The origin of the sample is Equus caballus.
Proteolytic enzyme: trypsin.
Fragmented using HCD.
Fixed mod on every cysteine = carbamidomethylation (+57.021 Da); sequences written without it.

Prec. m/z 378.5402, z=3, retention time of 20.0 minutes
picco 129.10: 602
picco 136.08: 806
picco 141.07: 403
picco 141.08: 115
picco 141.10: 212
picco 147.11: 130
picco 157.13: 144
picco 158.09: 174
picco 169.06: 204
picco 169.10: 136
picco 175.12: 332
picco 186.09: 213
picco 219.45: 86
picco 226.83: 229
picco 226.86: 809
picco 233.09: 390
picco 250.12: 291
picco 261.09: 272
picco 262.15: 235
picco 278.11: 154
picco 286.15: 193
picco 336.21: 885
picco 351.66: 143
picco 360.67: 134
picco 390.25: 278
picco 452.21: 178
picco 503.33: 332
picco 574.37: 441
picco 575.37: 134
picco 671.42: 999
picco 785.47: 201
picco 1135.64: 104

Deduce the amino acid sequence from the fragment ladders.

Neutral precursor mass: 1132.599 Da, from m/z 378.5402 at charge 3+.

y series, read from the C-terminus, beginning at water plus a proton (19.018):
y1 175.12: +156.10 = R
y2 262.15: +87.03 = S
y3 390.25: +128.10 = K
y4 503.33: +113.08 = L/I
y5 574.37: +71.04 = A
y6 671.42: +97.05 = P
y7 785.47: +114.05 = N
Delta (MH+ - last y): 348.14 = unidentified residues

Putting the steps together: <gap 348.14>NPALKSR. This is not a full sequence. L = Leu or Ile.

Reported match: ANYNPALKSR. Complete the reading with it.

348.14: ANY, 348.143 by calculation
Whole peptide: calculated 1132.599 Da, measured 1132.599.

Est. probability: 0.99
Labelled peaks: 671.42 = y6; 336.21 = y6(2+); 136.08 = immonium Y; 574.37 = y5; 175.12 = y1; 503.33 = y4; 250.12 = internal NY-CO; 390.25 = y3; 262.15 = y2; 186.09 = b2; 141.10 = internal PA-CO; 169.06 = b2-NH3; 785.47 = y7; 158.09 = a2; 278.11 = internal NY; 169.10 = internal PA